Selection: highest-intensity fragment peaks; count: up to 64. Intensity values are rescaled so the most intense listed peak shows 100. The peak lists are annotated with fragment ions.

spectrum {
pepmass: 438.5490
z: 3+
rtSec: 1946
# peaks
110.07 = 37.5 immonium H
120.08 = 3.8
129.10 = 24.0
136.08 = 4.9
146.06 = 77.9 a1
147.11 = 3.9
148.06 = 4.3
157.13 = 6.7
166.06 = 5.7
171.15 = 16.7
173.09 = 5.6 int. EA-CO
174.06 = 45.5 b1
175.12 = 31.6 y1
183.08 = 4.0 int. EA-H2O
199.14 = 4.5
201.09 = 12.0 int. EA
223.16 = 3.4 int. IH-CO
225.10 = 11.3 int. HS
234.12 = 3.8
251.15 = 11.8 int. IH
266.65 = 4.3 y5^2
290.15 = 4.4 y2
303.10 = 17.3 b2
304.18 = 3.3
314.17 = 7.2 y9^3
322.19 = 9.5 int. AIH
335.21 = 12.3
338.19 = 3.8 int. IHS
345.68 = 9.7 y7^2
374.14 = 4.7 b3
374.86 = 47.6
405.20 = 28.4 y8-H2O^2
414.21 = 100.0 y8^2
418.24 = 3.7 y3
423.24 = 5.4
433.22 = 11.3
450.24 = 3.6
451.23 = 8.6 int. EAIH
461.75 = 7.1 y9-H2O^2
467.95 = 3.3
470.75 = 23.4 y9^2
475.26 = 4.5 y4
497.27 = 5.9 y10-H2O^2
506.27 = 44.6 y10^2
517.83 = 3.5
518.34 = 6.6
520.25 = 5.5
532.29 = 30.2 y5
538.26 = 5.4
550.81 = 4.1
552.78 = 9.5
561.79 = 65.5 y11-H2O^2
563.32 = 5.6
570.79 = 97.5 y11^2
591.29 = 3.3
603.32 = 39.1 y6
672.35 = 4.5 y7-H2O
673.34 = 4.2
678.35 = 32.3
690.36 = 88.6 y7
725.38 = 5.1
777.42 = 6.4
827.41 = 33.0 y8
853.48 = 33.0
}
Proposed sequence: (+42.01)-MEAIHSAGGKDR
P(correct): 99%
Alternatives: none close
Modifications: acetylation on the N-terminus; Elemental formula: C53H88N18O19S; Error: +4.4 ppm; Protein's organism: Homo sapiens; Measured neutral mass: 1312.625 Da; Order not fixed by the main ion series: none

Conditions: Organism: Homo sapiens. Fragmentation was done with HCD.